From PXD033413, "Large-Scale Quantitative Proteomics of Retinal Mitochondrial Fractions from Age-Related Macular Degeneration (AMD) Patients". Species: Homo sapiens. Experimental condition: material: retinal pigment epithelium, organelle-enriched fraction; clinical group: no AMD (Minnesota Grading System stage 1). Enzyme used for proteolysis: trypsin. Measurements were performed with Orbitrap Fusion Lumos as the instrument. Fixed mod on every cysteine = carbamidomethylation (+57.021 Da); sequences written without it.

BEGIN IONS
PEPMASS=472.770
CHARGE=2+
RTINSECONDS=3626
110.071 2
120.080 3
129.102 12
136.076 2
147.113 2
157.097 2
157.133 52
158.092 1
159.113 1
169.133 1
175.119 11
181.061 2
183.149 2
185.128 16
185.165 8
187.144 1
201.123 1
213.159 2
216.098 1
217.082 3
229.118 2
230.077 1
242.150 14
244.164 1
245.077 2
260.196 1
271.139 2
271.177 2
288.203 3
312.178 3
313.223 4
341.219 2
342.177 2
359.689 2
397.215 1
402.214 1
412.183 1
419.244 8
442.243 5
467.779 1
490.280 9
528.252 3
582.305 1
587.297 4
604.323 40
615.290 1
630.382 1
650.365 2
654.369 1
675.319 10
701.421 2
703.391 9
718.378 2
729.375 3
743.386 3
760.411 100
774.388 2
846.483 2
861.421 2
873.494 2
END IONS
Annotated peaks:
- y1 +R, 175.119
- y2 +L, 288.203
- y3 +M, 419.244
- y4 +A, 490.280
- y5 +N, 604.323
- y6 +V, 703.391
- y7 +G, 760.411
- y8 +L, 873.494
- b2 +AL, 185.128
- b3 +G, 242.150
- b4 +V, 341.219
- y1-NH3, 158.092
- y2-NH3, 271.177
- y3-NH3, 402.214
- y5-NH3, 587.297
- y7-NH3, 743.386
- a2, 157.133
- a4, 313.223
- internal GV-CO, 129.102
- internal GV, 157.097
- internal GVN, 271.139
- internal GVNA, 342.177
Call: ALGVNAMLR
Certainty: 99%
Chemical formula: C40H73N13O11S; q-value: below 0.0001; Protein: Cellular retinoic acid-binding protein 1 (CRABP1, P29762); Neutral mass: 943.525 Da; Order not shown by the fragments: none
Likely also present: IVLDNSVFSEHR [z=3] - b2 213.159, y2 312.178, y4 528.252, y5 675.319, y6 774.388, y7 861.421